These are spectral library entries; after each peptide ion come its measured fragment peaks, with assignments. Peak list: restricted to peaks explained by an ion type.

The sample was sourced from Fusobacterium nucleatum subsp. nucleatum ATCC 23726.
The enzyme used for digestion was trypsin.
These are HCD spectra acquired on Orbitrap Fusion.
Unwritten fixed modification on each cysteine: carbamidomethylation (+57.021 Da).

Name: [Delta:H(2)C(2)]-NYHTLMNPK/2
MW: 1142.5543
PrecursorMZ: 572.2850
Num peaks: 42
110.071 52 H immonium
113.070 7 a1
129.102 47 y1-H2O
130.086 10 y1-NH3
136.075 85 Y immonium
141.065 5 b1
147.112 25 y1
215.139 11 int(TL)
226.155 24 y2-H2O
239.114 13 int(HT)
244.166 100 y2
246.092 4 int(MN)
276.135 62 a2
301.131 9 int(YH)
304.133 14 b2
341.182 17 y3-NH3
352.198 5 y6++
358.208 22 y3
411.719 25 y7-H2O++
413.195 13 a3
420.724 24 y7++
441.190 20 b3
483.238 7 int(HTLM)
489.251 19 y4
493.247 6 y8-H2O++
493.747 8 y8-NH3++
502.256 6 y8++
515.262 5 int(YHTL)
524.230 12 b4-H2O
542.245 45 b4
563.272 5 precursor-H2O++
563.777 10 precursor-NH3++
602.333 24 y5
637.310 17 b5-H2O
655.321 18 b5
685.362 4 y6-H2O
703.381 64 y6
786.360 13 b6
840.431 45 y7
882.398 5 b7-H2O
883.390 5 b7-NH3
900.397 7 b7
Confidence: 0.90